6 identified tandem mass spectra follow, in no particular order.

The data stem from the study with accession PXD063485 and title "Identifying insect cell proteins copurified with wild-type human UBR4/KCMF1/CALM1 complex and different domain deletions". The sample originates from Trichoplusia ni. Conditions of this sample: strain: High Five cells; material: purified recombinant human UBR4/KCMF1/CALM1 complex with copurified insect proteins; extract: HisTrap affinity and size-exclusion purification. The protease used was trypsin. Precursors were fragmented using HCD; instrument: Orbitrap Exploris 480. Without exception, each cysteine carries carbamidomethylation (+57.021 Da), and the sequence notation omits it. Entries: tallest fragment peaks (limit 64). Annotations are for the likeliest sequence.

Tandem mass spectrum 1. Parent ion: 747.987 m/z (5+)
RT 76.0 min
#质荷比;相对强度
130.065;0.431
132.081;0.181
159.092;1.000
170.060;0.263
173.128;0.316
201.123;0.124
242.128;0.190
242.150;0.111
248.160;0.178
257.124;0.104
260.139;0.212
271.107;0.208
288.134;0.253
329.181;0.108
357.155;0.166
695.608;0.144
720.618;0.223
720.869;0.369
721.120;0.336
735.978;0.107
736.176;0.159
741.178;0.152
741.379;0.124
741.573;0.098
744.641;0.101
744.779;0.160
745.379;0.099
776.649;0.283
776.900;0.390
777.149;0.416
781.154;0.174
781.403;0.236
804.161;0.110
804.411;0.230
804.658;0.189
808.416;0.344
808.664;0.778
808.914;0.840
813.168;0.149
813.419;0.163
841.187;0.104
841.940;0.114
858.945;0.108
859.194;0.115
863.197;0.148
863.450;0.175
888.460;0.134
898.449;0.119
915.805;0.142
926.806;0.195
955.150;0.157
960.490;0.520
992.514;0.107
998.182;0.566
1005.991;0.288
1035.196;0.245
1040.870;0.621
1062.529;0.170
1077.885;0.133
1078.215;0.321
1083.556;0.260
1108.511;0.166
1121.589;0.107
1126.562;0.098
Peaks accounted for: 248.160 y2 | 898.449 y14++ | 1005.991 y17++ | 1062.529 y18++ | 1126.562 y19++ | 926.806 y24+++ | 960.490 y25+++ | 998.182 y26+++ | 1040.870 y27+++ | 1083.556 y28+++ | 288.134 b2 | 357.155 b3-H2O | 260.139 a2 | 329.181 internal SLQ | 159.092 W immonium
Top candidate: WTSLQQLTAERAVQLGSAHEVQRFHRDVDETK (probable)
PTMs: none; Formula: C161H255N51O52; Protein: Spectrin alpha chain isoform X1 (LOC113494614, A0A7E5VKL6); Residues whose order the peaks leave open: W1-T2, S3-L4, A9-V13, G16-A18, H19-E30, T31-K32

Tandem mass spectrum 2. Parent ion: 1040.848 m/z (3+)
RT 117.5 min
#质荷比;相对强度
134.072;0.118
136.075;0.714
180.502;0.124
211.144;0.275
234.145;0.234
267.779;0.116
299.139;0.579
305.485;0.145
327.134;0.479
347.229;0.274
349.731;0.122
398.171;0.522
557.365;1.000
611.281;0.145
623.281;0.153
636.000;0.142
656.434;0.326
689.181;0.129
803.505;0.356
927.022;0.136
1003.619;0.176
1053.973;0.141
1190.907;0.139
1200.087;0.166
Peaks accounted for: 234.145 y2 | 347.229 y3 | 557.365 y5 | 656.434 y6 | 803.505 y7 | 1003.619 y9 | 327.134 b2 | 398.171 b3 | 611.281 b5 | 299.139 a2 | 211.144 internal IP | 136.075 Y immonium
Top candidate: YYAVNIPLRDGMDDDSYESIFVPIISK (probable)
PTMs: none; Formula: C142H214N32O45S; Residues whose order the peaks leave open: V4-N5, I6-E18, S19-I20, P23-I24, S26-K27

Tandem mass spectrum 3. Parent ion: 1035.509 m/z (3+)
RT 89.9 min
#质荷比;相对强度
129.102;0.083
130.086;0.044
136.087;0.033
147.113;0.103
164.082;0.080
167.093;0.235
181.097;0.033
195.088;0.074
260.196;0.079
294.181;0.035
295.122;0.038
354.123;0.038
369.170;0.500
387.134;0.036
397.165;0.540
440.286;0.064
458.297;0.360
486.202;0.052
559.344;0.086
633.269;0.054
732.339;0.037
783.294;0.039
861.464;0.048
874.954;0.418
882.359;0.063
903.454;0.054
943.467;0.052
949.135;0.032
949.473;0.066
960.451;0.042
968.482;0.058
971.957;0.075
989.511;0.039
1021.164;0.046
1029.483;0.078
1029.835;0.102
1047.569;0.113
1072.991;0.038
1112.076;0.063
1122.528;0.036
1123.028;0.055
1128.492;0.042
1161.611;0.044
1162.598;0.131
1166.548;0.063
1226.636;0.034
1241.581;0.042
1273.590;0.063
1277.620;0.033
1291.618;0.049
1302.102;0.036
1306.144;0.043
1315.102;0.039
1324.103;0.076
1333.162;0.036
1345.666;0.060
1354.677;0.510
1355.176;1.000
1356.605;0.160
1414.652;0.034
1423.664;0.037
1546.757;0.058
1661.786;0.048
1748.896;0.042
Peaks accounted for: 147.113 y1 | 260.196 y2 | 458.297 y4 | 559.344 y5 | 861.464 y8 | 1047.569 y10 | 1162.598 y11 | 1277.620 y12 | 1748.896 y16 | 874.954 y16++ | 1112.076 y20++ | 1161.611 y21++ | 1306.144 y23++ | 1354.677 y24++ | 949.135 y25+++ | 397.165 b4 | 783.294 b7 | 882.359 b8 | 1128.492 b10 | 1241.581 b11 | 1356.605 b12 | 971.957 b17++ | 1029.483 b18++ | 1072.991 b19++ | 1122.528 b20++ | 1273.590 b23++ | 1324.103 b24++ | 129.102 y1-H2O | 130.086 y1-NH3 | 440.286 y4-H2O | 1345.666 y24-H2O++ | 1315.102 b24-H2O++ | 1414.652 b26-NH3++ | 369.170 a4 | 1029.835 p-NH3+++ | 167.093 internal GH-CO | 195.088 internal GH | 387.134 internal PCE | 486.202 internal PCEV | 633.269 internal PCEVF | 732.339 internal PCEVFV | 949.473 y25+++ isotope | 1123.028 b20++ isotope | 1355.176 y24++ isotope
Top candidate: AMGHPCEVFVIDTRTIDDSVSSQTPTLK (confident)
PTMs: only the fixed ones; Formula: C132H214N36O46S2; Protein: Eukaryotic translation initiation factor 3 subunit I (LOC113494477, A0A7E5VK21); Residues whose order the peaks leave open: A1-G3, C6-E7, F9-V10, T13-I16, S21-Q23, P25-T26

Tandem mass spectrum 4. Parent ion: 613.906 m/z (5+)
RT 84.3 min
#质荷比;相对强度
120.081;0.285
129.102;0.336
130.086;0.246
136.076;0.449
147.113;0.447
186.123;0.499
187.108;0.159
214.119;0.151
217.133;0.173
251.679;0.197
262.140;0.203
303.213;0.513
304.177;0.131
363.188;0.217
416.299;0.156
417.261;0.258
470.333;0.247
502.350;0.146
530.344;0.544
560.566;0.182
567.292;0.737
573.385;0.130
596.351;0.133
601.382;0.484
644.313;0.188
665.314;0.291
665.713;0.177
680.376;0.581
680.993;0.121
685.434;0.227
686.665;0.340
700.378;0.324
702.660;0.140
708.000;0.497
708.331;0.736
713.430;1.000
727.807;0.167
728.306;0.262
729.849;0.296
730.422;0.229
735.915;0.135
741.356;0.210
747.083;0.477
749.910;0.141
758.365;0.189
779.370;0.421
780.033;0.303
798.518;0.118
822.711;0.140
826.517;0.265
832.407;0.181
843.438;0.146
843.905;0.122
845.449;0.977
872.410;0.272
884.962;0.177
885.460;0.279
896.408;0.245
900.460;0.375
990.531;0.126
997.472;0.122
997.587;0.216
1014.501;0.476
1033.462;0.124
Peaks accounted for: 147.113 y1 | 262.140 y2 | 363.188 y3 | 896.408 y8 | 1033.462 y9 | 727.807 y12++ | 997.472 y17++ | 665.314 y17+++ | 708.000 y18+++ | 779.370 y20+++ | 304.177 b2 | 417.261 b3 | 530.344 b4 | 601.382 b5 | 730.422 b6 | 845.449 b7 | 700.378 b12++ | 749.910 b13++ | 129.102 y1-H2O | 130.086 y1-NH3 | 832.407 y8-CH4SO | 502.350 a4 | 573.385 a5 | 120.081 F immonium | 708.331 y18+++ isotope | 728.306 y12++ isotope
Top candidate: FRLIAEDVQGRNVLCNFHGM[Oxidation]DLTTDK (confident)
PTMs: oxidation on M20; Formula: C131H209N39O42S2; Protein: Small ribosomal subunit protein eS1 (LOC113498677, A0A7E5W2S7); Residues whose order the peaks leave open: F1-R2, G10-N12, C15-F17, G19-T23

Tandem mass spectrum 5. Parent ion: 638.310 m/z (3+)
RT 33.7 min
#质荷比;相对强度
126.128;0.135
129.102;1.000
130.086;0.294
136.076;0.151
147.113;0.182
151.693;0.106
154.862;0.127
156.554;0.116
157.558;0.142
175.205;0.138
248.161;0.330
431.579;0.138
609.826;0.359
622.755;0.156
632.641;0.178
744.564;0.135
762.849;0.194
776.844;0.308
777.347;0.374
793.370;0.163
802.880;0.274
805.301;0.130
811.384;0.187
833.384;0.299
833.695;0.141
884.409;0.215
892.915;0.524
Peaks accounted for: 147.113 y1 | 248.161 y2 | 609.826 y9++ | 811.384 y12++ | 892.915 y13++ | 776.844 b11++ | 833.384 b12++ | 129.102 y1-H2O | 130.086 y1-NH3 | 884.409 y13-NH3++ | 632.641 p-NH3+++ | 136.076 Y immonium | 777.347 b11++ isotope
Top candidate: KYQCDHCQRLYLTK (probable)
PTMs: only the fixed ones; Formula: C82H129N25O24S2; Protein: Zinc finger protein 77-like (LOC113497930, A0A7E5VZM4); Residues whose order the peaks leave open: Q3-D5, H6-Y11

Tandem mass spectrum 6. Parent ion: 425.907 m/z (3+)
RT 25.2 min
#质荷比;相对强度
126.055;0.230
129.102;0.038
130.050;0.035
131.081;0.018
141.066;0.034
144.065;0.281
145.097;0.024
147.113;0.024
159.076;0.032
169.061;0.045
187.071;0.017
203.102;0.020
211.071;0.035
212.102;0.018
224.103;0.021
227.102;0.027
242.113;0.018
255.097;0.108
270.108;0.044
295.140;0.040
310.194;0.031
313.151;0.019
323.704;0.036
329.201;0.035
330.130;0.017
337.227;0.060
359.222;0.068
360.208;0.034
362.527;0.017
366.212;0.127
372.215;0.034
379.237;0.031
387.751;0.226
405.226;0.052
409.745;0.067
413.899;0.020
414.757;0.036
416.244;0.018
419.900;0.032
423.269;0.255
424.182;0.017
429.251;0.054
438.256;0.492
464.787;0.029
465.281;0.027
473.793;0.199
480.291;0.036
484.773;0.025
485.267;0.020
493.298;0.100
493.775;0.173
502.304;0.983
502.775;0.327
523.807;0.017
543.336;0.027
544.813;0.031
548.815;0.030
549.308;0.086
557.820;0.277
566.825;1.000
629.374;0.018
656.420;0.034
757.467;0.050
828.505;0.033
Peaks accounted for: 147.113 y1 | 337.227 y5++ | 387.751 y6++ | 423.269 y7++ | 473.793 y8++ | 502.304 y9++ | 566.825 y10++ | 144.065 b1 | 330.130 b3 | 129.102 y1-H2O | 543.336 y4-NH3 | 656.420 y5-NH3 | 757.467 y6-NH3 | 379.237 y6-NH3++ | 828.505 y7-NH3 | 414.757 y7-NH3++ | 464.787 y8-H2O++ | 465.281 y8-NH3++ | 493.298 y9-H2O++ | 557.820 y10-H2O++ | 255.097 b2-H2O | 419.900 p-H2O+++ | 131.081 internal GT-CO | 141.066 internal GT-H2O | 159.076 internal GT | 169.061 internal EG-H2O | 187.071 internal EG
Top candidate: [Acetyl]-TEGTATIRTRK (confident)
PTMs: acetylation on the N-terminus; Formula: C52H94N18O19; Protein: 40S ribosomal protein S24 (LOC113494829, A0A7E5VLP1); Residues whose order the peaks leave open: I7-R10